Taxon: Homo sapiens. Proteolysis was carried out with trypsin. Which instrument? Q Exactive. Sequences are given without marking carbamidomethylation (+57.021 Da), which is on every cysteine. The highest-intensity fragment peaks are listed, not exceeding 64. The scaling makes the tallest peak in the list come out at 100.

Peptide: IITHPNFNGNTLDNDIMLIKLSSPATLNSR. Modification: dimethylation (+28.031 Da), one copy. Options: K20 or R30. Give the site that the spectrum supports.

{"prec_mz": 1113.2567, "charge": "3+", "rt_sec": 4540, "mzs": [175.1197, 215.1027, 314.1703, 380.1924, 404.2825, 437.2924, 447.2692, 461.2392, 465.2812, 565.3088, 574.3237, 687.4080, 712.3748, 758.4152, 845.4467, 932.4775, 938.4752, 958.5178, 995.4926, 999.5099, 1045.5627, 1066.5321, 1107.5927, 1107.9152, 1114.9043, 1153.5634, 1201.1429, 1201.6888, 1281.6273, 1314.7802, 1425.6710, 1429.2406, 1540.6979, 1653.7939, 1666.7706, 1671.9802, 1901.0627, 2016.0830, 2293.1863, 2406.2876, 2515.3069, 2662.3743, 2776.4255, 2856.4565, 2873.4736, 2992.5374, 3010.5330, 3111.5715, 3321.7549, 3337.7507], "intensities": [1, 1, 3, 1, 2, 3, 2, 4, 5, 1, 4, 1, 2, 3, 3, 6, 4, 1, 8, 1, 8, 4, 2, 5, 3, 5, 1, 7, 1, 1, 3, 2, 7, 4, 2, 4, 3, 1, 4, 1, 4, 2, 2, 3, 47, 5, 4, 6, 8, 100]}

With the modification at K20, the peptide reads IITHPNFNGNTLDNDIMLIK[Dimethyl]LSSPATLNSR. Modification at K20 explains y9 at 932.4775, y10 at 1045.5627 and b20 at 2293.1863; modification at R30 does not.

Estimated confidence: fairly confident, 90%
Ion assignments: y1 +R = 175.1197; y7 = 758.4152; y8 +S = 845.4467; y9 +S = 932.4775; y10 +L = 1045.5627; y11 +K[Dimethyl] = 1201.6888; y12 +I = 1314.7802; y15 +IML = 1671.9802; y17 +ND = 1901.0627; y18 +D = 2016.0830; y22 2+ = 1201.1429; y23 +N = 2515.3069; y24 +F = 2662.3743; y25 +N = 2776.4255; y26 +P = 2873.4736; y27 +H = 3010.5330; y28 +T = 3111.5715; b4 = 465.2812; b15 = 1666.7706; b20 = 2293.1863; b21 +L = 2406.2876; y26-NH3 = 2856.4565; y27-H2O = 2992.5374; b4-H2O = 447.2692; precursor-NH3 3+ = 1107.5927; precursor = 3337.7507